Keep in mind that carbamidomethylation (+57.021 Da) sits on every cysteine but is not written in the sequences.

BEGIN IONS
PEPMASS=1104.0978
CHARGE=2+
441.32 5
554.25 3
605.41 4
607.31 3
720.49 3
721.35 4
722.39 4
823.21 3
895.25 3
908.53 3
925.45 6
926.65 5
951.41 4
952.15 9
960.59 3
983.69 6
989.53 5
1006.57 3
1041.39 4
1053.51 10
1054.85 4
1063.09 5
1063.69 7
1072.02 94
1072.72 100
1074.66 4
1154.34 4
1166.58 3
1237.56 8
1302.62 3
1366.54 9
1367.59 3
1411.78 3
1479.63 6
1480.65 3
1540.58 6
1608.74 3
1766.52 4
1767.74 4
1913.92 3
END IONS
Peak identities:
554.25 y4+
925.45 y7+ +EEL
1053.51 y8+ +K
1166.58 y9+ +L
1237.56 y10+ +A
1366.54 y11+ +E
1479.63 y12+ +I
1608.74 y13+ +E
983.69 y16++ +LE(me)T
1041.39 b9+
1154.34 b10+ +L
1411.78 b12+ +KE
1540.58 b13+ +E
1913.92 b16+ +LLF
823.21 b7-H2O+
952.15 b8-H2O+
1367.59 y11+ M+1
1480.65 y12+ M+1
Candidate: LQLE(me)TEIEALKEELLFM(ox)K (likely); alternatively LQLETE(me)IEALKEELLFM(ox)K (unlikely)
Localization is not certain.
Protein match: Keratin, type I cytoskeletal 18 (KRT18, P05783)
Neutral mass: 2206.181 Da

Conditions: The biological material was derived from Homo sapiens. Digestion enzyme: trypsin. Fragment m/z values are accurate only to about 0.5.